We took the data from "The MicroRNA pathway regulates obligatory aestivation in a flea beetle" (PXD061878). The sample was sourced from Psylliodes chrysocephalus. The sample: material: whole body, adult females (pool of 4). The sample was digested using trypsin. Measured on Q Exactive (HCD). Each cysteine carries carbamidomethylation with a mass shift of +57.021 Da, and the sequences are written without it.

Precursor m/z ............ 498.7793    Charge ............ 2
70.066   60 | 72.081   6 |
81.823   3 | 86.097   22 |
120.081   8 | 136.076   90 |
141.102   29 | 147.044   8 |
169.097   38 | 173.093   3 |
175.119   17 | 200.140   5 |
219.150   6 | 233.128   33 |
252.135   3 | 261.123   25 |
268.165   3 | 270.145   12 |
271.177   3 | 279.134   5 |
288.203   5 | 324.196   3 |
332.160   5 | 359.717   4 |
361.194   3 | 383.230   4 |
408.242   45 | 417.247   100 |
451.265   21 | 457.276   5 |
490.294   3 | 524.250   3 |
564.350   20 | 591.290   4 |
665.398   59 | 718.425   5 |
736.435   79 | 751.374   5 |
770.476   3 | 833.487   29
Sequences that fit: {"YPATLYLR": "very strong"}
Mods: none; Chemical formula: C48H73N11O12; Error: +0.0 ppm; Protein match: Sarcosine dehydrogenase (PSYICH_LOCUS4877, A0A9P0GBV2); Organism: Psylliodes chrysocephalus; Neutral mass: 995.544 Da
Fragment assignments: y(7)^2+ 417.247, immonium Y 136.076, y(6) 736.435, immonium P 70.066, y(5) 665.398, y(7)-H2O^2+ 408.242, PA internal 169.097, a(2) 233.128, PA-CO internal 141.102, y(7) 833.487, b(2) 261.123, immonium L/I 86.097, y(3) 451.265, y(4) 564.350, y(1) 175.119, PAT internal 270.145, y(6)-H2O 718.425, y(2) 288.203, b(3) 332.160, y(6)-H2O^2+ 359.717, PATL internal 383.230, y(2)-NH3 271.177, PAT-H2O internal 252.135, y(5)-H2O^2+ 324.196, AT internal 173.093